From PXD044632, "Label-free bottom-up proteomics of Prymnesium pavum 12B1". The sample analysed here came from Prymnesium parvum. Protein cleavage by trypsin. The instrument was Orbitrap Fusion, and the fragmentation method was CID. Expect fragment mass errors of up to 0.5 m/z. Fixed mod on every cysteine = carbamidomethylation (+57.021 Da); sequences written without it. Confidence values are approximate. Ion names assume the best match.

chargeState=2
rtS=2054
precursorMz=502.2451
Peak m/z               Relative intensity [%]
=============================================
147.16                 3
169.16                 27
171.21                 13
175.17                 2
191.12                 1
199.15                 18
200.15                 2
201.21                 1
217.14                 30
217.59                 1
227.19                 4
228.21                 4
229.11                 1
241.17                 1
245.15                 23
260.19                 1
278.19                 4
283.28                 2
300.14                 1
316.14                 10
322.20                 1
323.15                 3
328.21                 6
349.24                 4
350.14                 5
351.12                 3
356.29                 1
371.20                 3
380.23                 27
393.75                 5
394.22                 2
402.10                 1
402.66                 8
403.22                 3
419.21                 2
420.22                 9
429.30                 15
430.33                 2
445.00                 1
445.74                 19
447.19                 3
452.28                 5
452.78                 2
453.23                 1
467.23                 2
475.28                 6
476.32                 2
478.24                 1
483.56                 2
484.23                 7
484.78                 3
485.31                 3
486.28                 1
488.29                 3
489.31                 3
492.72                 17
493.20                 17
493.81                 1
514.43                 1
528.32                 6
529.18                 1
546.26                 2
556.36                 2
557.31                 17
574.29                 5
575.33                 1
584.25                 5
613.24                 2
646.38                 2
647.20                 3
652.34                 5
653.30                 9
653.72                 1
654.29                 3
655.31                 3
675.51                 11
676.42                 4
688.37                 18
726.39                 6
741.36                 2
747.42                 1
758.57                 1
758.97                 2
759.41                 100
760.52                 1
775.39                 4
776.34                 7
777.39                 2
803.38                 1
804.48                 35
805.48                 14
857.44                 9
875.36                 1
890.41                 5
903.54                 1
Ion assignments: y_1 = 147.16 | a_2 = 217.14 | b_2-H2O = 227.19 | b_2 = 245.15 | y_2 = 278.19 | b_3 = 316.14 | y_3 = 349.24 | y_7++ = 380.23 | y_4-NH3 = 403.22 | y_4 = 420.22 | b_4-H2O or b_8++ = 429.30 | y_8++ = 445.74 | b_4 = 447.19 | parent-H2O++ = 493.20 | y_5 = 557.31 | b_5 = 584.25 | b_6 = 655.31 | y_6 = 688.37 | b_7 = 726.39 | y_7 = 759.41 | y_7 iso1 = 760.52 | b_8 = 857.44 | y_8 = 890.41
Peptide: LMAMHAAMK
Est. probability: 99%
Could also be: none found
PTMs: none; Elemental formula: C42H74N12O10S3; Calculated monoisotopic mass: 1002.4813 Da; Backbone bonds with an ion: 8 of 8; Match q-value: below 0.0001; From protein: glutathione transferase (AB1Y20_009985, A0AB34K642); Location: 192-200; Protein's organism: Prymnesium parvum; Observed mass: 1002.476 Da